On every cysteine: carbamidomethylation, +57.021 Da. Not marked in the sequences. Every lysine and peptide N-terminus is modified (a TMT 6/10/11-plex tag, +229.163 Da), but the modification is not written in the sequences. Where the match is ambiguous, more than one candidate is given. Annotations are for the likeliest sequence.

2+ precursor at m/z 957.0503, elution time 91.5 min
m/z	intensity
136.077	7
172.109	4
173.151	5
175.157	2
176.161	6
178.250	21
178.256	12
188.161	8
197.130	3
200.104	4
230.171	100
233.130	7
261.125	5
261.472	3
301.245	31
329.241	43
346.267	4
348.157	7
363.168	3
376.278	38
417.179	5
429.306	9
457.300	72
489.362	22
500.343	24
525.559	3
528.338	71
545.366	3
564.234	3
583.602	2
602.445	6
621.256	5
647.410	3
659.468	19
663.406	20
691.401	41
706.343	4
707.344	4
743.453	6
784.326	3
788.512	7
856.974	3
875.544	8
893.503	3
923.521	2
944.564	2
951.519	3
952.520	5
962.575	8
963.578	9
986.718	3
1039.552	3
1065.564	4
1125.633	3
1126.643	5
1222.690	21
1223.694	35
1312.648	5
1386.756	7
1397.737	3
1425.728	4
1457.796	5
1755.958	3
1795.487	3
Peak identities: 376.278 (y1 +K), 489.362 (y2 +L), 602.445 (y3 +L), 659.468 (y4 +G), 788.512 (y5 +E), 875.544 (y6 +S), 962.575 (y7 +S), 1125.633 (y8 +Y), 1222.690 (y9 +P), 329.241 (b1 +V), 457.300 (b2 +Q), 528.338 (b3 +A), 691.401 (b4 +Y), 951.519 (b6 +PY), 944.564 (y7-H2O), 301.245 (a1), 429.306 (a2), 500.343 (a3), 663.406 (a4), 923.521 (a6), 172.109 (internal QA-CO), 200.104 (internal QA), 233.130 (internal YP-CO), 261.125 (internal YP), 348.157 (internal PYS), 363.168 (internal QAY), 564.234 (internal PYSSE), 621.256 (internal PYSSEG), 136.077 (immonium Y), 230.171 (cleaved tag), 963.578 (y7 iso1)
Peptide matches:
1) VQAYPYSSEGLLK - 0.99
Modifications: only the fixed ones | Elemental formula: C83[13C]8H143N17[15N]2O25 | Theoretical neutral mass: 1912.0712 Da | Error: +7.8 ppm | Share of listed intensity explained: 77% | Bonds covered: 12 of 12 | Cleavage: one end was not made by the enzyme

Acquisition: Sample from Desulfitobacterium hafniense DCB-2. Sample details: strain: DCB-2; material: cells; extract: OFF-Gel peptide fraction; fraction: 07. Digestion enzyme: trypsin. Peptides were fragmented with HCD and the spectra were recorded on Orbitrap Fusion Lumos.